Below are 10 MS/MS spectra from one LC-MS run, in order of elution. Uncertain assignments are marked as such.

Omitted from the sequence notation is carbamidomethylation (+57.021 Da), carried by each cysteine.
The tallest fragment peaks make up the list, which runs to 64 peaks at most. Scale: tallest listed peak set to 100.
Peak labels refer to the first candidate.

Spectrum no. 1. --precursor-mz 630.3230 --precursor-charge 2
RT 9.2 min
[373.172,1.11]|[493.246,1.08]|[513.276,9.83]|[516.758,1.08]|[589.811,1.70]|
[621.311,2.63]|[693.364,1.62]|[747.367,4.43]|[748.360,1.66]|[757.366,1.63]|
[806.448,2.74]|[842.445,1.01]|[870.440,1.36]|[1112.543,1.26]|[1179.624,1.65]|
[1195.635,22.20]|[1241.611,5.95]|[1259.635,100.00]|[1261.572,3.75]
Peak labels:
m/z 1259.635: precursor
m/z 513.276: b(4)
m/z 747.367: y(6)
m/z 806.448: b(7)-CH4SO
m/z 621.311: precursor-H2O++
m/z 757.366: b(6)
m/z 693.364: b(6)-CH4SO
m/z 870.440: b(7)
m/z 373.172: y(3)-NH3
Shortlist:
1) RLQDPM[Oxidation]LNEK (good)
Formula: C52H90N16O18S | Cleavages seen: 3 of 9 | Neutral mass: 1258.631 Da

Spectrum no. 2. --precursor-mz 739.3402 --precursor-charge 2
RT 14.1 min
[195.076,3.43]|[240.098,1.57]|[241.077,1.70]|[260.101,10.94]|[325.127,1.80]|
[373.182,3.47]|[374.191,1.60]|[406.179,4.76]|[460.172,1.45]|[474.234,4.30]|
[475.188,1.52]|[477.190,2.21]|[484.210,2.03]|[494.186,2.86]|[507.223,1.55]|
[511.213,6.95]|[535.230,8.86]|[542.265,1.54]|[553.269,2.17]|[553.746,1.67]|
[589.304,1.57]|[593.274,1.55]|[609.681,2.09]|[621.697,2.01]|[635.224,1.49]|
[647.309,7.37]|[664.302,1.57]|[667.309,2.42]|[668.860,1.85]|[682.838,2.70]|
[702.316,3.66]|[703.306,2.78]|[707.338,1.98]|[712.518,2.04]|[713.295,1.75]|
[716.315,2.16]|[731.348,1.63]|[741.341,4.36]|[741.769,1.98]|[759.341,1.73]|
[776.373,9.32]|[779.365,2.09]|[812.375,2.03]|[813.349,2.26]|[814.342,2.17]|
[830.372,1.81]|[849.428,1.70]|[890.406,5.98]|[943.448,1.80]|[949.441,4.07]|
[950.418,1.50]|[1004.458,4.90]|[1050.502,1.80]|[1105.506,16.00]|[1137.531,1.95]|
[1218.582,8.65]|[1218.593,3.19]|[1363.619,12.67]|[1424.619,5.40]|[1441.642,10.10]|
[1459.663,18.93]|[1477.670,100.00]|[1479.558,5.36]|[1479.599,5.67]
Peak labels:
m/z 1477.670: precursor
m/z 1363.619: y(12)
m/z 511.213: b(5)-H2O
m/z 949.441: y(8)
m/z 195.076: b(2)-NH3
m/z 707.338: precursor-CH4SO++
m/z 1137.531: y(10)
m/z 1050.502: y(9)
Shortlist:
1) NPESTPSWM[Oxidation]DVAK (good)
Formula: C63H96N16O23S | Cleavages seen: 4 of 12 | Neutral mass: 1476.666 Da

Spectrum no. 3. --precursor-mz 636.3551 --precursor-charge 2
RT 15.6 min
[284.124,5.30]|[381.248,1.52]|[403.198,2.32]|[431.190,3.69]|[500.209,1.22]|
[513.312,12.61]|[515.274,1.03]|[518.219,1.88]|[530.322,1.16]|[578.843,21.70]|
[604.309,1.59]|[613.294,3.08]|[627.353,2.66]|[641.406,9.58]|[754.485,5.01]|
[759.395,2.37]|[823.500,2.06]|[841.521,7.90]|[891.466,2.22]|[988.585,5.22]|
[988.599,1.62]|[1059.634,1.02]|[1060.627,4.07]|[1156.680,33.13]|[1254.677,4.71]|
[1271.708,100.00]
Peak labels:
m/z 627.353: precursor-H2O++
m/z 891.466: y(8)
m/z 381.248: b(4)
Shortlist:
1) IPAVPPVCPPPK (tentative)
Neutral mass: 1270.696 Da

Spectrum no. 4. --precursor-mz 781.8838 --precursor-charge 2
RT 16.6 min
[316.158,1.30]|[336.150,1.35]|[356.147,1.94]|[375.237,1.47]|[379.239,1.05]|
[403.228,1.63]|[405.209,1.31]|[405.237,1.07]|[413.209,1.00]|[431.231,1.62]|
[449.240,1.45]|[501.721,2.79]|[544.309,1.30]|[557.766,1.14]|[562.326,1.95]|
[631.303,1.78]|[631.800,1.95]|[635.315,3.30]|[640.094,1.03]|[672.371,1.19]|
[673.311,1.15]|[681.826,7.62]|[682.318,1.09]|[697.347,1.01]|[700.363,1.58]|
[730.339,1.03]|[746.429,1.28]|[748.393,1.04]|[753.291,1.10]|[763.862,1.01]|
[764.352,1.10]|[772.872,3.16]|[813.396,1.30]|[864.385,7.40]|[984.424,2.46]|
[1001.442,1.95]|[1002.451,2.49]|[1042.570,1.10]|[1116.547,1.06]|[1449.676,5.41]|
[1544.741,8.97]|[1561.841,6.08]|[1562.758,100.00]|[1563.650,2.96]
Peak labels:
m/z 1562.758: precursor
m/z 681.826: y(11)++
m/z 864.385: y(7)
m/z 1449.676: y(12)
m/z 635.315: y(5)
m/z 772.872: precursor-H2O++
m/z 984.424: y(8)-NH3
m/z 562.326: b(5)
m/z 631.800: y(10)++ M+1
m/z 1001.442: y(8)
m/z 631.303: y(10)++
m/z 431.231: b(4)-H2O
m/z 375.237: y(3)
m/z 449.240: b(4)
m/z 544.309: b(5)-H2O
m/z 673.311: y(11)-NH3++
m/z 557.766: y(9)++
Shortlist:
1) LSTFLHNDMESLR (firm)
Formula: C67H107N19O22S | Cleavages seen: 8 of 12 | Neutral mass: 1561.753 Da

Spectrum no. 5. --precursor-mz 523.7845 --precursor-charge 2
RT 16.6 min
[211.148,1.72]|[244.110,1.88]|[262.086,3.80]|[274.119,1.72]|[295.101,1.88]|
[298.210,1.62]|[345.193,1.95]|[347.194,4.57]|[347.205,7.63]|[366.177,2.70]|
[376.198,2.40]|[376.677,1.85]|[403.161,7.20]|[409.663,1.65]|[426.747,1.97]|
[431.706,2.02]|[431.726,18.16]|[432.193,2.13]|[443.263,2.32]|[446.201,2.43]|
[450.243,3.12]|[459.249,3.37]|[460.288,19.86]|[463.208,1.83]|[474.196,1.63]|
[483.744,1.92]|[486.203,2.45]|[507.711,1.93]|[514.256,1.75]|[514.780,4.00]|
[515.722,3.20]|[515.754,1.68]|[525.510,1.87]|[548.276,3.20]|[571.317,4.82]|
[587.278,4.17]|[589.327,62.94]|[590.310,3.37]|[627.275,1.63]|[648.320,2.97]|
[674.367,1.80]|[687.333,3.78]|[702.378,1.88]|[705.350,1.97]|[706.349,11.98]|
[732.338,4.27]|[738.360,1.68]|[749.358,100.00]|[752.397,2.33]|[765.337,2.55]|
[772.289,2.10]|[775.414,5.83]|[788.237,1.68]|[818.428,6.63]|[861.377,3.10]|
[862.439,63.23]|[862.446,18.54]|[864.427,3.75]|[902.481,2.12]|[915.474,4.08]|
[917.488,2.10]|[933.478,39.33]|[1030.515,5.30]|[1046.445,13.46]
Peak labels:
m/z 749.358: y(6)
m/z 589.327: y(5)
m/z 933.478: y(8)
m/z 460.288: y(4)
m/z 862.446: y(7)
m/z 431.726: y(7)++
m/z 347.205: y(3)
m/z 403.161: internal LCE
m/z 571.317: y(5)-H2O
m/z 732.338: y(6)-NH3
m/z 587.278: b(5)
m/z 915.474: y(8)-H2O
m/z 514.780: precursor-H2O++
m/z 366.177: y(6)-H2O++
m/z 443.263: y(4)-NH3
m/z 274.119: internal LC
m/z 474.196: internal ALCE
m/z 298.210: b(3)
Shortlist:
1) LALCELTAR (firm)
Formula: C44H79N13O14S | Cleavages seen: 6 of 8 | Neutral mass: 1045.554 Da

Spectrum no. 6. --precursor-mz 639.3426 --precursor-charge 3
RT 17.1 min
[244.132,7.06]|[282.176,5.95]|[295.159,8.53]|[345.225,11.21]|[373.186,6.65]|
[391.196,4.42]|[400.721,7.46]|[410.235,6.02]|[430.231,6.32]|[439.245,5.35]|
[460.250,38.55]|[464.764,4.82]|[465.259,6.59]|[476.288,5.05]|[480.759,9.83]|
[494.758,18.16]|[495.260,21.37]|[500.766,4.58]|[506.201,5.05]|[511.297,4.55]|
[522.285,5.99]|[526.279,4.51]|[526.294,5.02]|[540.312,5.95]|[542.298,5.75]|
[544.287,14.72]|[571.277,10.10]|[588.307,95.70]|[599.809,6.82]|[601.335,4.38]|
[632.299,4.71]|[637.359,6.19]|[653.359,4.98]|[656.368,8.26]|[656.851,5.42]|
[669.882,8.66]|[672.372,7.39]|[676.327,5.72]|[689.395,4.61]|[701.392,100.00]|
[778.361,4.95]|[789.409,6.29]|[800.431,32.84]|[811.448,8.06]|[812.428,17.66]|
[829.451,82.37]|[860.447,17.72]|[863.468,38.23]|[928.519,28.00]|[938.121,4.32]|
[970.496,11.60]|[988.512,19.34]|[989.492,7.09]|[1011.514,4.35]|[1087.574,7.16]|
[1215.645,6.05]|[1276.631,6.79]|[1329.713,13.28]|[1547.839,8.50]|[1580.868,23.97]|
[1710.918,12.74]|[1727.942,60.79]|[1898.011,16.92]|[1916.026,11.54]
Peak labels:
m/z 701.392: y(6)
m/z 588.307: y(5)
m/z 829.451: y(7)
m/z 1727.942: y(15)
m/z 460.250: y(4)
m/z 928.519: y(8)
m/z 1580.868: y(14)
m/z 495.260: b(9)++ M+1
m/z 988.512: b(9)
m/z 494.758: b(9)++
m/z 860.447: b(8)
m/z 812.428: y(7)-NH3
m/z 544.287: b(10)++
m/z 1710.918: y(15)-NH3
m/z 970.496: b(9)-H2O
m/z 1916.026: precursor
m/z 345.225: y(3)
m/z 571.277: y(5)-NH3
m/z 811.448: y(7)-H2O
m/z 1087.574: b(10)
m/z 599.809: b(11)-NH3++
m/z 789.409: b(7)
m/z 1215.645: b(11)
m/z 410.235: internal PLAQ
m/z 676.327: b(6)
m/z 464.764: y(8)++
m/z 391.196: internal FDK
Shortlist:
1) STFDKPLAQVQLQDVAR (firm)
Formula: C84H138N24O27 | Cleavages seen: 11 of 16 | Neutral mass: 1915.006 Da

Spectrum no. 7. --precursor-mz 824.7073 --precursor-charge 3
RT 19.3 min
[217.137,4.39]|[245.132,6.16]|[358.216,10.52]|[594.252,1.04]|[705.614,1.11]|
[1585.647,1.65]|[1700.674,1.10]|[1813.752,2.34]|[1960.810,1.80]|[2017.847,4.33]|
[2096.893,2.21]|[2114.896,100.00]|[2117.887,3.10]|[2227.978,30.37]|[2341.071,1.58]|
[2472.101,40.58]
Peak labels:
m/z 2114.896: y(20)
m/z 2472.101: precursor
m/z 2227.978: y(21)
m/z 358.216: b(3)
m/z 245.132: b(2)
m/z 217.137: a(2)
m/z 2017.847: y(19)
m/z 1813.752: y(17)
m/z 2096.893: y(20)-H2O
m/z 1960.810: y(18)
m/z 1585.647: y(15)
m/z 2341.071: y(22)
m/z 1700.674: y(16)
m/z 594.252: y(5)
Shortlist:
1) MLLPGFIDIHSHGAGGCDTCDAK (good)
Formula: C104H162N30O34S3 | Cleavages seen: 9 of 22 | Neutral mass: 2471.100 Da

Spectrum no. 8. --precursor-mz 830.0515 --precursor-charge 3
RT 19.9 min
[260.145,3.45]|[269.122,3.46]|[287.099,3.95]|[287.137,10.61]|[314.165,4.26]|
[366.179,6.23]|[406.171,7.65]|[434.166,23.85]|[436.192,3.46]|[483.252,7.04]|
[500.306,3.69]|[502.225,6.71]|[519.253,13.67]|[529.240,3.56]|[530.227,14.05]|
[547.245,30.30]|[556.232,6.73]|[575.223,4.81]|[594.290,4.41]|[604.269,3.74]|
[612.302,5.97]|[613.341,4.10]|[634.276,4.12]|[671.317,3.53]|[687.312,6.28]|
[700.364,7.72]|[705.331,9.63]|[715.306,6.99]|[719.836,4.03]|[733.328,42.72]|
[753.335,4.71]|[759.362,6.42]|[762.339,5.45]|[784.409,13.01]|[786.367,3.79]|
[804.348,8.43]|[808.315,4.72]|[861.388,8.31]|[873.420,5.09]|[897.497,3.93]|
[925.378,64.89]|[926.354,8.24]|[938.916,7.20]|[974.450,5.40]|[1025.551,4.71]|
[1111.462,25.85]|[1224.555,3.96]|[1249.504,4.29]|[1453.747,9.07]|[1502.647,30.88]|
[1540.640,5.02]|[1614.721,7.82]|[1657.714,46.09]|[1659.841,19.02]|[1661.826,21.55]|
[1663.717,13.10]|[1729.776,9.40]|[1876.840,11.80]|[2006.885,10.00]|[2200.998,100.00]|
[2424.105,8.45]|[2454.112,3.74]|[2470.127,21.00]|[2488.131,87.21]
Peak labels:
m/z 2488.131: precursor
m/z 1502.647: y(15)
m/z 1876.840: y(18)
m/z 287.137: b(4)
m/z 1729.776: y(17)
m/z 804.348: y(8)
m/z 938.916: y(18)++
m/z 483.252: b(6)
m/z 759.362: b(8)
m/z 366.179: b(5)-H2O
m/z 612.302: b(7)
m/z 974.450: y(10)
m/z 873.420: b(9)
m/z 594.290: b(7)-H2O
m/z 1249.504: y(12)
m/z 269.122: b(4)-H2O
Shortlist:
1) AGGTPVEFNLPGVCDGIAM[Oxidation]GHGGMK (fair)
2) AGGTPVEFNLPGVCDGIAMGHGGM[Oxidation]K (speculative)
The doubt is over which residue is modified.
Neutral mass: 2487.133 Da
Likely also present: DGNFIWPGYGDNM[Oxidation]R, 2+, precursor 829.35. Ions: b(3) 287.099, b(4) 434.166, y(3) 436.192, b(5) 547.245, b(6) 733.328, y(8) 925.378, y(9) 1111.462

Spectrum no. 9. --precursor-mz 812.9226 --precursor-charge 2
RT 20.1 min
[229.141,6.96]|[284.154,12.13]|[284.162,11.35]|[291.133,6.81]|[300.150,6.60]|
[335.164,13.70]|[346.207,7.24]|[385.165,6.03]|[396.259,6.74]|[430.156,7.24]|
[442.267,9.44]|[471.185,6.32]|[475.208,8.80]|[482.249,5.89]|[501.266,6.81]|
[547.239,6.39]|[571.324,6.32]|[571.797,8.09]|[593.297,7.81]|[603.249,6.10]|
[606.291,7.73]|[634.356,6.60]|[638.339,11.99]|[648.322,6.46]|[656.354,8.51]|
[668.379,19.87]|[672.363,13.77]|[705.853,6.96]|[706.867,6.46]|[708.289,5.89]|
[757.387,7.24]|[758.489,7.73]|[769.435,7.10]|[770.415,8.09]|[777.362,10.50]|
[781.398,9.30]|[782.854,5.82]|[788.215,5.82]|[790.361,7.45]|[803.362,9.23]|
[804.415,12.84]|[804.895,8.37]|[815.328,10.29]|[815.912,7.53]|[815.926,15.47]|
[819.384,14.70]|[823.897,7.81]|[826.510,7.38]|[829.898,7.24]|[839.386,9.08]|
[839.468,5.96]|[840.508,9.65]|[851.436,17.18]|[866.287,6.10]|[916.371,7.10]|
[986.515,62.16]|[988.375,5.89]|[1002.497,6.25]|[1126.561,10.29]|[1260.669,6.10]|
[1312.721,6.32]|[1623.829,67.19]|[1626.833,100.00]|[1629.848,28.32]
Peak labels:
m/z 668.379: y(5)
m/z 804.415: precursor-NH3++
m/z 1126.561: y(10)
m/z 442.267: b(4)
m/z 839.386: b(9)-NH3
m/z 769.435: y(6)
m/z 705.853: y(13)++
m/z 571.324: y(4)
m/z 482.249: b(5)-NH3
Shortlist:
1) LTLNGGDANTPPWLR (good)
Formula: C72H113N21O22 | Cleavages seen: 6 of 14 | Neutral mass: 1623.831 Da

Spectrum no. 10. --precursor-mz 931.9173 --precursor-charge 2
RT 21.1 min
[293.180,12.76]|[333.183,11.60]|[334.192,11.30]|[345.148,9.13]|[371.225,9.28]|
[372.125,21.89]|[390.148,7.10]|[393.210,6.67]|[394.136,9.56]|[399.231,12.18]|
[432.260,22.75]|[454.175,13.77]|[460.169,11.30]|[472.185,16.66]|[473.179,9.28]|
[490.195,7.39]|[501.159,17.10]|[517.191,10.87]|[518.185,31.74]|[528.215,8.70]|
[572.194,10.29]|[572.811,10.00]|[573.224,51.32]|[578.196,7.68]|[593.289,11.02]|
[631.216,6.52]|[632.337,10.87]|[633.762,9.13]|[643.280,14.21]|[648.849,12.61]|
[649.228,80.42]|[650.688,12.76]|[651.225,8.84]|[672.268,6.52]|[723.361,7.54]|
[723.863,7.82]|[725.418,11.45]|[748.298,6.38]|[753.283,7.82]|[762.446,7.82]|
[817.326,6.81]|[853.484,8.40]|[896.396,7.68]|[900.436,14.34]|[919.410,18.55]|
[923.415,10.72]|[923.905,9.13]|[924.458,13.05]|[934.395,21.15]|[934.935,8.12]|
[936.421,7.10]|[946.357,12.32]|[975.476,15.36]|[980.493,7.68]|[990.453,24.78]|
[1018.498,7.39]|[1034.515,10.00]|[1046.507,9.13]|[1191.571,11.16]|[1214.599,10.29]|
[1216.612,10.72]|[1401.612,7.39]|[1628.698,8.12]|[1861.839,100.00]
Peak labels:
m/z 649.228: b(6)
m/z 518.185: b(5)
m/z 432.260: y(3)
m/z 975.476: y(8)
m/z 632.337: y(5)
m/z 923.415: precursor-NH3++
m/z 1214.599: y(11)
m/z 1046.507: y(9)
m/z 896.396: y(16)++
m/z 490.195: a(5)
m/z 817.326: b(8)
m/z 631.216: b(6)-H2O
Shortlist:
1) AAMDEMPAAEDVEAVWK (good)
Formula: C80H123N19O28S2 | Cleavages seen: 7 of 16 | Neutral mass: 1861.820 Da

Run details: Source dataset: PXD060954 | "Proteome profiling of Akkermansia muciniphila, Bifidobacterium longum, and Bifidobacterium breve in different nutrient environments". Source organism: Akkermansia muciniphila ATCC BAA-835. The sample: strain: ATCC BAA-835; treatment: monoculture; medium: BHI base medium; material: cell pellet; time: 24 h. Protease for the digest: trypsin. Instrument used: timsTOF Pro.